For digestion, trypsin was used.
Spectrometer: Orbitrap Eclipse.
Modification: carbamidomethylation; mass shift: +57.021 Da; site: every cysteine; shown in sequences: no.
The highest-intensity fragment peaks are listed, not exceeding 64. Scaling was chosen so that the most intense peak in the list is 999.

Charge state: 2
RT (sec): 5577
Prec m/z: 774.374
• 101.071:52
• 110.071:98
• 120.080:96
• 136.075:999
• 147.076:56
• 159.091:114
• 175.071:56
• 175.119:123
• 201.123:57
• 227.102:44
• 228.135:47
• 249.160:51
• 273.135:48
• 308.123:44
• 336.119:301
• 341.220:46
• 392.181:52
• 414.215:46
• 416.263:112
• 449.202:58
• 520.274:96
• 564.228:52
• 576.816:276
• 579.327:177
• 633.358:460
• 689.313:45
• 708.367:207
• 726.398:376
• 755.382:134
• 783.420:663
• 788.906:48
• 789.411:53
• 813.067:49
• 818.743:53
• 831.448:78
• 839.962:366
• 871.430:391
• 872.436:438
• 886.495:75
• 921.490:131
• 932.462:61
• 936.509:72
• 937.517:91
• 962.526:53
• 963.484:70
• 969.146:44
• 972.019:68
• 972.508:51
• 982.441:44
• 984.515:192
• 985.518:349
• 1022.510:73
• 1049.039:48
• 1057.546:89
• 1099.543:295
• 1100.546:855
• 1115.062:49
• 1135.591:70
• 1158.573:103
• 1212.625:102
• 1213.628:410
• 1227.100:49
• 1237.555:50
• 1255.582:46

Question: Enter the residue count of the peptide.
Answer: Residue count: 13.

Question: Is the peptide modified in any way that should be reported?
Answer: No reportable modification.

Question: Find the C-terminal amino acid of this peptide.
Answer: R (arginine).

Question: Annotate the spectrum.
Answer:
136.075: Y immonium
175.119: y1
308.123: a3
336.119: b3
392.181: internal-YLD
416.263: y4
449.202: b4
564.228: b5
579.327: y5
708.367: y6
871.430: y7
872.436: y7 13C
984.515: y8
1099.543: y9
1212.625: y10

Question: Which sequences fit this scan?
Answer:
* DGYLDLYEYGLAR (prob. 99%)

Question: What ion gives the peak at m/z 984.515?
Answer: Ion: y8. m/z: 984.515. Corresponds to the last 8 residues (LYEYGLAR), charge 1+.

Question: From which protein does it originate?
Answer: Sarcalumenin/eps15 family protein (TGME49_231210, A0A125YPI0), residues 495 to 507.

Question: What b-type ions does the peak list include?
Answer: b3, b4 and b5.

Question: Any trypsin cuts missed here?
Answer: No site was missed.